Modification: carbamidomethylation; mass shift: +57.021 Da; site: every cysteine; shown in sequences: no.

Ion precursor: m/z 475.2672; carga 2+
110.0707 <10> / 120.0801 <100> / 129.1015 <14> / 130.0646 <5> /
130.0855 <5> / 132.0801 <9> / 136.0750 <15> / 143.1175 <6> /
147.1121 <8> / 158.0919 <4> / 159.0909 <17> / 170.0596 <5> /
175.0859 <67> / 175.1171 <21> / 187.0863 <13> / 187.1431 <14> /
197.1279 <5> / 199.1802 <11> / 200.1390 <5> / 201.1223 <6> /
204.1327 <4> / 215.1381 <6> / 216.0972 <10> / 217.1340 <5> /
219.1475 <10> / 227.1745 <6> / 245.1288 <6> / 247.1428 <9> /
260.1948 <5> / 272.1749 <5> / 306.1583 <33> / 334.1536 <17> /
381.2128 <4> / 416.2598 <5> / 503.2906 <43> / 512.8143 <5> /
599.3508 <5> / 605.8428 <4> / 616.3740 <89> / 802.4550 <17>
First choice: FWISQLR
Match confidence: confident
Monoisotopic mass: 948.5181 Da
Mass error: +1.8 ppm
Bonds covered: 5 of 6
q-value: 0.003
Residues whose order the peaks leave open: Q5-L6
Annotated peaks: 120.0801 is F immonium, 616.3740 is y5, 503.2906 is y4, 306.1583 is a2, 175.1171 is y1, 802.4550 is y6, 334.1536 is b2, 159.0909 is W immonium, 216.0972 is SQ internal, 201.1223 is IS internal, 599.3508 is y5-NH3, 416.2598 is y3, 158.0919 is y1-NH3

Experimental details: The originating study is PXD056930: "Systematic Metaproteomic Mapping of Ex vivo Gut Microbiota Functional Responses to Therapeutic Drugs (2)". Experimental condition: organism: human gut metagenome; material: feces (ex vivo cultured gut microbiota). Proteins were digested with trypsin. The measurements used Orbitrap Exploris 480 as the mass spectrometer and HCD for fragmentation.